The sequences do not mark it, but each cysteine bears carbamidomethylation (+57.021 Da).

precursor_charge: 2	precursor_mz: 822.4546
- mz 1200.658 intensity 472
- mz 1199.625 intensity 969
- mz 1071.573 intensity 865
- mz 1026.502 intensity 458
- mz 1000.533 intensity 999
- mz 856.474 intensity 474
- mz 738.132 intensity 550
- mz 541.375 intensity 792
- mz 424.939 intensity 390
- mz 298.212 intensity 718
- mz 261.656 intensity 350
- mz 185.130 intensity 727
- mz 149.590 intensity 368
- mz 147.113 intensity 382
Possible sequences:
  ALLFGAAGSAEDPVVVK (99%)
Mods: none
Chemical formula: C75H122N18O23
Mass error: +1.0 ppm
Share of listed intensity explained: 70%
Cleavages seen: 8 of 16
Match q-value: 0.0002
Source protein: Aminopeptidase (AO090023000645, Q2UGZ9)
Position in protein: 668-684
Neutral mass: 1642.895 Da
Order not shown by the fragments: A1-L2, G5-A6, G8-S9, A10-D12, P13-V16
Peak assignments: y_10 (1000.533) | y_13 (1199.625) | y_11 (1071.573) | y_5 (541.375) | b_2 (185.130) | b_3 (298.212) | y_8 (856.474) | y_1 (147.113)

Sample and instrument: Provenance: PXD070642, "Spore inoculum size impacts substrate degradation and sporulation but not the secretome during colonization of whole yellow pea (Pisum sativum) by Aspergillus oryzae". Organisms in this study: Lathyrus oleraceus and Aspergillus oryzae RIB40. Sample conditions: material: aqueous extract of colonized pea; time: 7 days; medium: whole yellow pea (solid-state fermentation). Digestion enzyme: trypsin. Spectra from Orbitrap Exploris 480.